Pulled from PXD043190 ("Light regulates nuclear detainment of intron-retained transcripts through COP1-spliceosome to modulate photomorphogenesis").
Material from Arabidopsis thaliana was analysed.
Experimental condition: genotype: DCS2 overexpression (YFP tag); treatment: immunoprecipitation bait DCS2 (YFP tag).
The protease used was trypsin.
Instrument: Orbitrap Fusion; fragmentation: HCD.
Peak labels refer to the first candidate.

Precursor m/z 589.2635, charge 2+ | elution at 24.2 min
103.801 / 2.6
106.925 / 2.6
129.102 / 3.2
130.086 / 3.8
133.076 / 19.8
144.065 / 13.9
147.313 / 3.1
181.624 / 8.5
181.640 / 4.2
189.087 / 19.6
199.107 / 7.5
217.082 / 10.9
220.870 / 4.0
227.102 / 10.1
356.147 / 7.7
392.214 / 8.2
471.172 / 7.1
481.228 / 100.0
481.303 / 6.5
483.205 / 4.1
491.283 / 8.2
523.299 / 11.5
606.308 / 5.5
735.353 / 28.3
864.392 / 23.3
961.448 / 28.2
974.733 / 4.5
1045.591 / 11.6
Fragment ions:
  392.214 y4
  491.283 y5
  606.308 y6
  735.353 y7
  864.392 y8
  961.448 y9
  481.228 y9^2+
  217.082 b2
  129.102 y1-18
  130.086 y1-17
  189.087 a2
  199.107 internal-TP
  227.102 internal-PE
  356.147 internal-PEE
  471.172 internal-PEED
Putative IDs:
1. DTPEEDVSSAK	very high
Modified residues: none
Molecular formula: C47H76N12O23
Monoisotopic mass: 1176.5146 Da
Mass error: -1.8 ppm
Share of listed intensity explained: 74%
Backbone bonds with an ion: 6 of 10
Observed mass: 1176.512 Da
Termini: one end was not made by the enzyme
Order not fixed by the main ion series: D1-T2, S8-K11